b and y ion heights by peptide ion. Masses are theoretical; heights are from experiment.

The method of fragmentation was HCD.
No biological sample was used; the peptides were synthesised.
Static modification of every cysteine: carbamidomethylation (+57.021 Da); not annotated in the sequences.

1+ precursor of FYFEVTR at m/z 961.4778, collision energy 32
175.119 809 y1
276.167 220 y2
311.139 999 b2
375.235 400 y3
458.207 470 b3
587.250 470 b4
651.346 80 y5
686.318 110 b5

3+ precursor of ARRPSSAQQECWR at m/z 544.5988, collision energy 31
175.119 698 y1
192.627 279 b3²⁺
328.185 140 b6²⁺
363.704 193 b7²⁺
427.733 322 b8²⁺
491.762 344 b9²⁺
521.229 752 y3
556.284 935 b10²⁺
636.299 999 b11²⁺
650.271 849 y4
702.826 430 y11²⁺
729.339 269 b12²⁺
778.330 913 y5
906.389 354 y6
1248.543 193 y10

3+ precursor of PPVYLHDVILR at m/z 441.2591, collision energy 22
175.119 10 y1
288.203 20 y2
294.181 10 b3
354.197 240 b6²⁺
376.724 90 y6²⁺
401.287 120 y3
411.711 240 b7²⁺
457.245 40 b4
461.245 50 b8²⁺
500.355 150 y4
514.798 110 y8²⁺
564.332 120 y9²⁺
570.329 130 b5
612.859 999 y10²⁺
615.382 310 y5
752.441 60 y6
865.525 20 y7
1028.589 40 y8

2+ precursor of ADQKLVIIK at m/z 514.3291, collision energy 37
147.113 999 y1
187.071 230 b2
260.197 569 y2
315.130 150 b3
357.268 30 y6²⁺
373.281 270 y3
421.297 40 y7²⁺
443.225 130 b4
472.349 190 y4
478.811 80 y8²⁺
556.309 370 b5
585.433 320 y5
655.377 529 b6
713.528 240 y6
768.461 240 b7
841.587 50 y7
881.545 10 b8
956.614 20 y8

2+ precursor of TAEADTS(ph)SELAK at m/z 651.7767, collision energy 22
147.113 140 y1
173.092 939 b2
218.150 160 y2
302.135 619 b3
331.234 110 y3
373.172 220 b4
488.199 170 b5
547.309 80 y5
565.734 799 y10²⁺
601.253 190 y11²⁺
714.307 190 y6
815.355 270 y7
930.382 549 y8
1001.419 999 y9
1130.461 609 y10
1156.441 50 b11
1201.498 40 y11

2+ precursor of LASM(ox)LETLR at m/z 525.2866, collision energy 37
175.119 270 y1
185.128 430 b2
272.160 90 b3
288.203 90 y2
389.251 380 y3
389.710 50 y6²⁺
419.196 20 b4
433.226 40 y7²⁺
518.293 629 y4
631.377 999 y5
778.413 100 y6
865.445 250 y7
936.482 120 y8

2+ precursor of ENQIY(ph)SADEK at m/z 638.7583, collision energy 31
147.113 70 y1
244.093 90 b2
276.155 300 y2
372.151 140 b3
391.182 140 y3
453.186 40 y7²⁺
462.219 110 y4
517.216 40 y8²⁺
549.251 380 y5
574.237 10 y9²⁺
792.281 999 y6
905.365 470 y7
1033.424 30 y8

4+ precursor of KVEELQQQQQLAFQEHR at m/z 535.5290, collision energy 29
156.593 10 y2²⁺
175.119 222 y1
228.171 61 b2
285.143 30 y4²⁺
300.174 30 b5²⁺
312.178 313 y2
357.213 212 b3
358.677 242 y5²⁺
364.203 182 b6²⁺
394.196 313 y6²⁺
428.232 131 b7²⁺
428.886 20 y10³⁺
441.220 293 y3
450.738 323 y7²⁺
471.573 20 y11³⁺
486.256 767 b4
492.261 61 b8²⁺
514.259 40 y12³⁺
514.767 272 y8²⁺
556.291 50 b9²⁺
569.279 474 y4
578.797 282 y9²⁺
599.340 999 b5
620.320 30 b10²⁺
642.826 242 y10²⁺
676.862 20 b11²⁺
706.855 242 y11²⁺
716.347 626 y5
727.398 525 b6
770.884 30 y12²⁺
787.385 656 y6
827.426 30 y13²⁺
855.457 161 b7
900.469 272 y7
983.516 40 b8
1028.527 101 y8
1156.586 40 y9

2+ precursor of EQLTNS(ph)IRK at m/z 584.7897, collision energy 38
147.113 280 y1
258.108 999 b2
303.214 410 y2
371.193 120 b3
416.298 270 y3
472.240 60 b4
583.296 70 y4
798.387 220 y6
911.471 160 y7

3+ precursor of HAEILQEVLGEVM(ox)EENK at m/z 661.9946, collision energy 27
147.113 40 y1
209.103 30 b2
226.119 10 b4²⁺
261.156 90 y2
282.661 70 b5²⁺
338.146 30 b3
346.690 210 b6²⁺
383.176 50 y6²⁺
390.198 40 y3
411.211 609 b7²⁺
451.230 190 b4
460.745 310 b8²⁺
476.208 40 y8²⁺
517.287 60 b9²⁺
519.241 100 y4
532.750 180 y9²⁺
545.798 50 b10²⁺
564.314 350 b5
582.284 20 y10²⁺
610.320 20 b11²⁺
666.276 200 y5
692.373 280 b6
765.345 190 y6
821.415 999 b7
862.414 10 b15²⁺
894.387 160 y7
920.484 609 b8
951.409 999 y8
1033.568 80 b9
1064.493 420 y9
1090.589 20 b10
1163.561 50 y10
1219.632 40 b11
1292.604 20 y11

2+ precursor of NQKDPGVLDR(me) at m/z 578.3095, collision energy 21
189.135 120 y1
243.109 360 b2
371.204 110 b3
417.246 20 y3
457.259 190 y8²⁺
486.231 759 b4
521.288 120 y9²⁺
670.388 999 y6
785.415 470 y7
913.510 380 y8
967.484 110 b9

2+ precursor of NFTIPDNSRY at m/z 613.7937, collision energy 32
182.081 50 y1
262.119 230 b2
363.166 120 b3
376.172 70 y6²⁺
425.214 10 y3
539.257 170 y4
654.284 30 y5
751.337 999 y6
864.421 160 y7
965.469 290 y8
1112.537 20 y9

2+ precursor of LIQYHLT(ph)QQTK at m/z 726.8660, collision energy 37
147.113 639 y1
227.175 699 b2
248.160 839 y2
355.234 999 b3
376.219 190 y3
504.278 330 y4
518.297 130 b4
655.356 400 b5
768.440 190 b6
935.435 110 y7
1077.513 120 b8
1098.498 90 y8

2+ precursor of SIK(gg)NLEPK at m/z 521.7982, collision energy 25
147.113 70 y1
201.123 230 b2
244.166 749 y2
373.208 100 y3
421.740 480 y6²⁺
443.261 190 b3
478.282 110 y7²⁺
486.292 60 y4
557.304 30 b4
600.335 370 y5
670.388 90 b5
799.431 340 b6
842.473 999 y6
896.484 30 b7